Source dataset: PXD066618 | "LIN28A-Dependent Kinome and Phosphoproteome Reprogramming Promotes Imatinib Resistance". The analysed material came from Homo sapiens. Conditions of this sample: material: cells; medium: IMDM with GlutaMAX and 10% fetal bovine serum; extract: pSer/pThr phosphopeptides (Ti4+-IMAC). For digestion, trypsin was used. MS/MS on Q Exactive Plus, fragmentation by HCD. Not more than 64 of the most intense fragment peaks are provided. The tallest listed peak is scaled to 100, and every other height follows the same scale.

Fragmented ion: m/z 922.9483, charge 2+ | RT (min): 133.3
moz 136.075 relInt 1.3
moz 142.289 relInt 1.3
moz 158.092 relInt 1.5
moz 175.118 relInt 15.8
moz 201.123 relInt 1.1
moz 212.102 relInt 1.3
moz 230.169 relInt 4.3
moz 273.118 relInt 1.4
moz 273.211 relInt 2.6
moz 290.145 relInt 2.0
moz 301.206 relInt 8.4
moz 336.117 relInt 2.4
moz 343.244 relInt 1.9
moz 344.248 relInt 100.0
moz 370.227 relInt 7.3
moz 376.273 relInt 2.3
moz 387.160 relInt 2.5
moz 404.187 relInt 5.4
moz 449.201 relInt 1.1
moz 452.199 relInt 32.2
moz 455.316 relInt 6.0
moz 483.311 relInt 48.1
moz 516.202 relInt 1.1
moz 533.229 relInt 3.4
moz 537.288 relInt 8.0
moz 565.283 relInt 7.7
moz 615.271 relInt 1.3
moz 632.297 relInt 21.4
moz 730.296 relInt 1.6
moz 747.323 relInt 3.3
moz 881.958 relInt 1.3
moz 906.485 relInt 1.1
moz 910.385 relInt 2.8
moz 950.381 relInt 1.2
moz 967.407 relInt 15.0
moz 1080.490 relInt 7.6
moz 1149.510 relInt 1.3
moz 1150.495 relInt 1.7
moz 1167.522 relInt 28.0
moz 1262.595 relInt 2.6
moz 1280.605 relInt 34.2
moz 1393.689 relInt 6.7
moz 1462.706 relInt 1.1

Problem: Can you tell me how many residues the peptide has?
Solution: It has 14 residues.

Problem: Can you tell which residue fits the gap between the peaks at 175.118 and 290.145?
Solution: That is a gap of 115.027, so it matches aspartate (D) (residue mass 115.027).

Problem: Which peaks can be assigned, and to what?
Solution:
| m/z | ion |
|---|---|
| 175.118 | y1 +R |
| 290.145 | y2 +D |
| 404.187 | y3 +N |
| 533.229 | y4 +E |
| 632.297 | y5 +V |
| 747.323 | y6 +D |
| 910.385 | y7 +Y |
| 967.407 | y8 +G |
| 1080.490 | y9 +L |
| 1167.522 | y10 +S |
| 1280.605 | y11 +I |
| 1393.689 | y12 +L |
| 301.206 | b1 +[TMT6plex]-A |
| 452.199 | b2 +C[Trioxidation] |
| 565.283 | b3 +L |
| 158.092 | y1-NH3 |
| 273.118 | y2-NH3 |
| 387.160 | y3-NH3 |
| 516.202 | y4-NH3 |
| 615.271 | y5-NH3 |
| 730.296 | y6-NH3 |
| 950.381 | y8-NH3 |
| 1149.510 | y10-H2O |
| 1150.495 | y10-NH3 |
| 1262.595 | y11-H2O |
| 273.211 | a1 |
| 537.288 | a3 |
| 201.123 | IS internal |
| 336.117 | GYD internal |
| 449.201 | LGYD internal |
| 136.075 | imm(Y) |
| 230.169 | whole tag |

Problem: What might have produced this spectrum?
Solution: [TMT6plex]-AC[Trioxidation]LISLGYDVENDR
Confidence: fairly high, 90%

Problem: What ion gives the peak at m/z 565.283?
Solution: Ion b3 is the peak at m/z 565.283: the first 3 residues (ACL), charge 1+.

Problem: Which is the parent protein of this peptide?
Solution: Alpha-actinin-4 (ACTN4, O43707), residues 792 to 805.

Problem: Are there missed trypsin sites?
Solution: No missed sites.

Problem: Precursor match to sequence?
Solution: By calculation the m/z is 922.9485, which means an error of -0.2 ppm.